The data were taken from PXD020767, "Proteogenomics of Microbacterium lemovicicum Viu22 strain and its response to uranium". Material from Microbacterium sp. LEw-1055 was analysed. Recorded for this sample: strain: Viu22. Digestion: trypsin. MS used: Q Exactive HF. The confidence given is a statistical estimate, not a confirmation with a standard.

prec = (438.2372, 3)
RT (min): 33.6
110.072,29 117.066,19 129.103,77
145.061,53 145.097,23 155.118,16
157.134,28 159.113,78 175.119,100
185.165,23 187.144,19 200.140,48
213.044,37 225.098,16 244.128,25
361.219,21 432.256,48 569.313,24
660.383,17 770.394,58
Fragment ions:
y1 +R: 175.119
y3 +SV: 361.219
y4 +A: 432.256
y5 +H: 569.313
y7 +NS: 770.394
b2 +SG: 145.061
b3 +V: 244.128
a2: 117.066
int(SH): 225.098
imm. H: 110.072
Leading candidate: SGVLSVNSHASVR
Confidence: 99%
Modifications: none
Chemical formula: C54H93N19O19
Share of listed intensity explained: 52%
Backbone bonds with an ion: 7 of 12
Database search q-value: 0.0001
Order not fixed by the main ion series: S1-G2, L4-V6, N7-S8, S11-V12